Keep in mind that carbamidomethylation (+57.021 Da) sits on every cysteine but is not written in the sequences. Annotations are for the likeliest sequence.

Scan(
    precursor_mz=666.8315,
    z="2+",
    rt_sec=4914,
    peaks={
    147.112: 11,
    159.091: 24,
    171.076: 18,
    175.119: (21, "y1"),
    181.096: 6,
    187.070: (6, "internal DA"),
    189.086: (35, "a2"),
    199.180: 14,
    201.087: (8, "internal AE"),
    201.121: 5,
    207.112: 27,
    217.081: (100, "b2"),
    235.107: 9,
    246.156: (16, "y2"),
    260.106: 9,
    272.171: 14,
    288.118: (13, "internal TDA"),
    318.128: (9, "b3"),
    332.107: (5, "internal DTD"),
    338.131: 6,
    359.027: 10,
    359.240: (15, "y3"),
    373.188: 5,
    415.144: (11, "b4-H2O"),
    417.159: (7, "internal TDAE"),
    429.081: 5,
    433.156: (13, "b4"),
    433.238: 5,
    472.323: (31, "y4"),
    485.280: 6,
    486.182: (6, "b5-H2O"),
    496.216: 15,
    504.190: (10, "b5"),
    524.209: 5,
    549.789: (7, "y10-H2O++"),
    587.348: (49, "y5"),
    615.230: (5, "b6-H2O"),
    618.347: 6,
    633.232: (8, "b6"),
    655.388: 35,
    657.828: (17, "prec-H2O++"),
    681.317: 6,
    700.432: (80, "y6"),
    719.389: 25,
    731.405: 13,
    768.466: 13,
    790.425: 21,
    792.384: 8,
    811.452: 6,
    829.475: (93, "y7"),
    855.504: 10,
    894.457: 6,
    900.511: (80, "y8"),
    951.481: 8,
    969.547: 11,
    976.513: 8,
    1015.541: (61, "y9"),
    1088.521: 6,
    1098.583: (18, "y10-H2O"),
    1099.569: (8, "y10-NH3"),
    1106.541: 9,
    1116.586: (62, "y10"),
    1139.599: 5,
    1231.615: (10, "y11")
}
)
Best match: TDTDAELDLIAR
Probability: 99%
Molecular formula: C55H93N15O23; Error: -6.3 ppm; Backbone bonds with an ion: 11 of 11; Observed mass: 1331.648 Da

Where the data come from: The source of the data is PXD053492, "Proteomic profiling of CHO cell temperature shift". The sample was prepared from Cricetulus griseus. Experimental condition: strain: CHO-K1 (monoclonal antibody producing); material: cells; medium: SFM-II; treatment: temperature shift to 31 °C. For digestion, trypsin was used. Tandem mass spectra were obtained on Orbitrap Eclipse by means of HCD fragmentation.